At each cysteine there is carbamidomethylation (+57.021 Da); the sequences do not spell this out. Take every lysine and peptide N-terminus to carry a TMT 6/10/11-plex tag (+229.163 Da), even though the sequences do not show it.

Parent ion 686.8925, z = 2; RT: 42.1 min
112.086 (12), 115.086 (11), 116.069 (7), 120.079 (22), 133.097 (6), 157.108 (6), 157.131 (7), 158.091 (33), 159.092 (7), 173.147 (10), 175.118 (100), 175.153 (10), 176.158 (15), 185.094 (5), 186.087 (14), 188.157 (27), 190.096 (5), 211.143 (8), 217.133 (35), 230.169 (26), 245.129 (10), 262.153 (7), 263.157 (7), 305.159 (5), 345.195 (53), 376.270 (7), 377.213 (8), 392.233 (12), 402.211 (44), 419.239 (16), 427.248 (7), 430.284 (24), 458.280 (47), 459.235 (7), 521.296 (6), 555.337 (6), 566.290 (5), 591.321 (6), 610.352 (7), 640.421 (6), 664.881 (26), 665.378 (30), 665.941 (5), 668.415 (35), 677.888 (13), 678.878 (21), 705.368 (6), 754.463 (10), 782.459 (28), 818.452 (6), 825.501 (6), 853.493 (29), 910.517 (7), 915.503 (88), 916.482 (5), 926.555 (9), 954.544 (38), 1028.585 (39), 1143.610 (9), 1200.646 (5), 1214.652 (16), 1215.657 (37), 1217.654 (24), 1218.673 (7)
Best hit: DLPLNATPFR [0.99]
Monoisotopic mass: 1371.7713 Da | Bonds covered: 8 of 9 | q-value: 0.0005 | Protein match: Phosphoenolpyruvate carboxylase (HaLaN_30793, A0A6A0AHD8) | Position in protein: 254-263 | Stretches of unproven order: P8-F9
What each peak is:
* 112.09 = R-NH3 immonium
* 120.08 = F immonium
* 157.11 = y_1-H2O
* 158.09 = y_1-NH3
* 175.12 = y_1
* 186.09 = internal NA
* 211.14 = internal LP
* 217.13 = internal PF-CO
* 230.17 = cleaved tag
* 245.13 = internal PF
* 305.16 = y_2-NH3
* 345.20 = b_1
* 402.21 = y_3-NH3
* 419.24 = y_3
* 430.28 = a_2
* 458.28 = b_2
* 555.34 = b_3
* 591.32 = y_5
* 640.42 = a_4
* 668.42 = b_4
* 677.89 = parent-H2O++
* 705.37 = y_6
* 754.46 = a_5
* 782.46 = b_5
* 818.45 = y_7
* 825.50 = a_6
* 853.49 = b_6
* 915.50 = y_8
* 954.54 = b_7
* 1028.59 = y_9

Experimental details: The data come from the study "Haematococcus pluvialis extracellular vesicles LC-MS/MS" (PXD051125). EVs isolated from culture medium; proteins extracted with an exosome protein kit, reduced with DTT, alkylated with iodoacetamide, trypsin digested, C18 desalted, TMT labelled, HPLC fractionated, LC-MS/MS, MaxQuant. Sample conditions: organism: Haematococcus pluvialis; material: extracellular vesicles from culture medium; treatment: high light (350 µmol/m2/s) and sodium acetate (45 mM) stress; extract: exosome protein extraction kit, tryptic peptides; method: TMT labelling, HPLC fractionation, LC-MS/MS. Digestion of the proteins employed trypsin.